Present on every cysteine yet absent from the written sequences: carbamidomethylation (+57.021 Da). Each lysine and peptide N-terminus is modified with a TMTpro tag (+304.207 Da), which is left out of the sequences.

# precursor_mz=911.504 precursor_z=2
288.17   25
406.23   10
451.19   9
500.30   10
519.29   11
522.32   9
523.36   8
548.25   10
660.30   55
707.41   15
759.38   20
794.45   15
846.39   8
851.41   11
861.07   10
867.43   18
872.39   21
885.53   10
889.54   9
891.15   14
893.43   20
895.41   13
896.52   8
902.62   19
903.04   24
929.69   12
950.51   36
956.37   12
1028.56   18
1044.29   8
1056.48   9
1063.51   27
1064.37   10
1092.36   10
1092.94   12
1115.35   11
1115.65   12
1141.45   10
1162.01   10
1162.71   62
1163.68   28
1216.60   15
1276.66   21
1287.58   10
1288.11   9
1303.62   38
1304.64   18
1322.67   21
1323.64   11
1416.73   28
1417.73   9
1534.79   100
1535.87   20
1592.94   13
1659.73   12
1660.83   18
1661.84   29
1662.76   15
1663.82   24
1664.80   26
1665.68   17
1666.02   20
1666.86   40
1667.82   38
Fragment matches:
- 288.17: y2
- 500.30: y4
- 660.30: y5
- 759.38: y6
- 872.39: y7
- 1028.56: y9
- 1115.65: y10
- 1216.60: y11
- 1303.62: y12
- 1416.73: y13
- 406.23: b1
- 519.29: b2
- 707.41: b4
- 794.45: b5
- 851.41: b6
- 950.51: b7
- 1063.51: b8
- 1162.71: b9
- 1322.67: b10
- 1534.79: b12
- 902.62: precursor-H2O++
- 1064.37: b8 M+1
- 1163.68: b9 M+1
- 1323.64: b10 M+1
- 1417.73: y13 M+1
- 1535.87: b12 M+1
Assignment: TLSTSGVLVCPDLR (firm)
Modified residues: only the fixed ones
Chemical formula: C72[13C]7H137N19[15N]2O25S
Calculated monoisotopic mass: 1820.9991 Da
Matched intensity: 53%
Precursor neutral mass: 1820.993 Da
Specificity: one end was not made by the enzyme

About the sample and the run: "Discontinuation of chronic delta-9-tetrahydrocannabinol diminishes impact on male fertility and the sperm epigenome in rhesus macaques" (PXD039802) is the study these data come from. This one is from Macaca mulatta. Sample details: run type: fraction series; material: seminal fluid; mixed conditions: pre-THC, moderate THC, heavy THC and post-discontinuation samples plus pooled reference. Proteins were proteolysed with trypsin. MS used: Orbitrap Fusion. The fragment scans are low resolution (about ±0.5 m/z).